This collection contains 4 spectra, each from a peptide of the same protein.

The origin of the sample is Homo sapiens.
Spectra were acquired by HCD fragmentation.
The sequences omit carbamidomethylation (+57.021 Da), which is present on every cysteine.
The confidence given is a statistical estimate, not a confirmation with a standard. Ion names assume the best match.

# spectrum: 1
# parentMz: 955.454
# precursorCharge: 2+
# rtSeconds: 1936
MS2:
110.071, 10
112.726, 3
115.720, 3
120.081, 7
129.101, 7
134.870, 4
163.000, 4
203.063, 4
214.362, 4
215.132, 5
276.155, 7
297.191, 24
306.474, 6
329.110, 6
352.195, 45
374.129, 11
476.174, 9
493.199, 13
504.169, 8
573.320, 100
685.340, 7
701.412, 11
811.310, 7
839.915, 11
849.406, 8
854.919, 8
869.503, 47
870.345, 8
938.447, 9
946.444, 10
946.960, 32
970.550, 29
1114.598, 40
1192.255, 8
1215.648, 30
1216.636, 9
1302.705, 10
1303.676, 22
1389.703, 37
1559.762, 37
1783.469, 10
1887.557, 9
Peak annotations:
276.16	y2 +EK
573.32	y5 +PTV
701.41	y6 +K
869.50	y8 +PA
970.55	y9 +T
1114.60	y11 +GS
1215.65	y12 +T
1389.70	y14 +SS
203.06	b2 +SD
374.13	b4 +NG
129.10	y1-H2O
504.17	b5-NH3
946.44	prec-H2O++
297.19	int. PAK
120.08	imm F
Suggested sequence: SDNGFSSTGSTPAKPTVEK (prob. 99%)

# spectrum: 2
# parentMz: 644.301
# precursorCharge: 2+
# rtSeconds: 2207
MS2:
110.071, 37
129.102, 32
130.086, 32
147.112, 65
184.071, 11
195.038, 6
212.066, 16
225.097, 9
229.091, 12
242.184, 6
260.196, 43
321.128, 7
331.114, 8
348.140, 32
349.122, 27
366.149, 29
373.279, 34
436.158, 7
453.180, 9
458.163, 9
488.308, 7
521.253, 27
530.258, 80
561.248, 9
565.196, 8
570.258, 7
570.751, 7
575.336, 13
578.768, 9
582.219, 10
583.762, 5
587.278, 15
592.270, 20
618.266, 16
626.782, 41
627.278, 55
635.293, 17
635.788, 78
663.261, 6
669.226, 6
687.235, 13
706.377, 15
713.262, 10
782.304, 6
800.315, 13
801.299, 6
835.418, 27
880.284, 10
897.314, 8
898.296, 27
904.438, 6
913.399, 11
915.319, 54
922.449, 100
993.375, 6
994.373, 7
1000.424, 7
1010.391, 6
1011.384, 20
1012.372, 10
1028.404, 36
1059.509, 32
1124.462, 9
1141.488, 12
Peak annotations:
147.11	y1 +K
260.20	y2 +L
373.28	y3 +L
488.31	y4 +D
575.34	y5 +S
706.38	y6 +M
835.42	y7 +E
922.45	y8 +S
1059.51	y9 +H
530.26	y9++
587.28	y10++ +N
229.09	b2 +NN
366.15	b3 +H
453.18	b4 +S
582.22	b5 +E
713.26	b6 +M
915.32	b8 +SD
458.16	b8++
1028.40	b9 +L
1141.49	b10 +L
129.10	y1-H2O
130.09	y1-NH3
242.18	y2-H2O
904.44	y8-H2O
521.25	y9-H2O++
578.77	y10-NH3++
212.07	b2-NH3
348.14	b3-H2O
349.12	b3-NH3
436.16	b4-NH3
565.20	b5-NH3
897.31	b8-H2O
898.30	b8-NH3
1010.39	b9-H2O
1011.38	b9-NH3
1124.46	b10-NH3
635.29	prec-H2O++
635.79	prec-NH3++
225.10	int. HS
110.07	imm H
Suggested sequence: NNHSEMSDLLK (prob. 99%)

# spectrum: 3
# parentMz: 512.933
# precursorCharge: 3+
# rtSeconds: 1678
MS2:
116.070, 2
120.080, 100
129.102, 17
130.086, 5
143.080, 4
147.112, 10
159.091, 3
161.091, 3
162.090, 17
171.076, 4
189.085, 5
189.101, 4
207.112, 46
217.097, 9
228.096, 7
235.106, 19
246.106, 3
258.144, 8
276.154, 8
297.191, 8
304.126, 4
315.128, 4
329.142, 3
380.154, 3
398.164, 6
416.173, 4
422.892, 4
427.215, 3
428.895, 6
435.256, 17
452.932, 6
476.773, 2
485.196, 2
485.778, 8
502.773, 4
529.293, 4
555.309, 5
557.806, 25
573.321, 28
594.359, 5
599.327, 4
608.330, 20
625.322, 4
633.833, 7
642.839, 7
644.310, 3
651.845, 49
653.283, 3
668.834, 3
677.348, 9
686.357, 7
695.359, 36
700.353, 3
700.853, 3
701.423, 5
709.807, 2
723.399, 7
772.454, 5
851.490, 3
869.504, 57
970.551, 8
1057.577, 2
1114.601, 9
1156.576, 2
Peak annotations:
147.11	y1 +K
276.15	y2 +E
573.32	y5 +PTV
701.42	y6 +K
772.45	y7 +A
869.50	y8 +P
435.26	y8++
970.55	y9 +T
485.78	y9++
1057.58	y10 +S
529.29	y10++
1114.60	y11 +G
557.81	y11++
608.33	y12++ +T
651.85	y13++ +S
695.36	y14++ +S
235.11	b2 +FS
129.10	y1-H2O
130.09	y1-NH3
258.14	y2-H2O
555.31	y5-H2O
851.49	y8-H2O
476.77	y9-H2O++
599.33	y12-H2O++
642.84	y13-H2O++
686.36	y14-H2O++
217.10	b2-H2O
304.13	b3-H2O
207.11	a2
161.09	int. ST-CO
171.08	int. ST-H2O
189.09	int. ST
228.10	int. STG-H2O
246.11	int. STG
297.19	int. PAK
427.22	int. PTVE
594.36	int. PAKPTV
120.08	imm F
Suggested sequence: FSSTGSTPAKPTVEK (prob. 99%)

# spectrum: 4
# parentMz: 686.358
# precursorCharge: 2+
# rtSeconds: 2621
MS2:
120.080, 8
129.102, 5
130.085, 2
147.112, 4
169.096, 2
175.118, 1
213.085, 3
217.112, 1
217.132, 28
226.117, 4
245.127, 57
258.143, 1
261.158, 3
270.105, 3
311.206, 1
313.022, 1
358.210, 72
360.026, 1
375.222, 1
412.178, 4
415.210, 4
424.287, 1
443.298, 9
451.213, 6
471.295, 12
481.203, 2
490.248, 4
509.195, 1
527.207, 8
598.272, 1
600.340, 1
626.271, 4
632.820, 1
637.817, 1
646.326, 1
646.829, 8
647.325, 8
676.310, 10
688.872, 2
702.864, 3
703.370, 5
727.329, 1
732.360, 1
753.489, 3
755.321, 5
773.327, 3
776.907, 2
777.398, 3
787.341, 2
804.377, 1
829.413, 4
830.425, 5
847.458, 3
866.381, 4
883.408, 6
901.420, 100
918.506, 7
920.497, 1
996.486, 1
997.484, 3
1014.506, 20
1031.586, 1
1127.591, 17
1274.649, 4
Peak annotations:
147.11	y1 +K
375.22	y3 +VE
490.25	y4 +D
676.31	y6 +GE
804.38	y7 +Q
901.42	y8 +P
451.21	y8++
1014.51	y9 +L
1127.59	y10 +L
1274.65	y11 +F
245.13	b2 +PF
358.21	b3 +L
471.30	b4 +L
997.48	b9
129.10	y1-H2O
130.09	y1-NH3
258.14	y2-H2O
787.34	y7-NH3
883.41	y8-H2O
996.49	y9-H2O
217.13	a2
443.30	a4
226.12	int. PQ
261.16	int. FL
412.18	int. PQGE
527.21	int. PQGED
626.27	int. PQGEDV
120.08	imm F
Suggested sequence: PFLLPQGEDVEK (prob. 99%)

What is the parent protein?
m7GpppN-mRNA hydrolase (DCP2, Q8IU60).

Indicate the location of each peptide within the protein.
PFLLPQGEDVEK (74-85), SDNGFSSTGSTPAKPTVEK (249-267), FSSTGSTPAKPTVEK (253-267), NNHSEMSDLLK (302-312).

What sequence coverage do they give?
Sequence coverage is 10% (42 of 420 residues).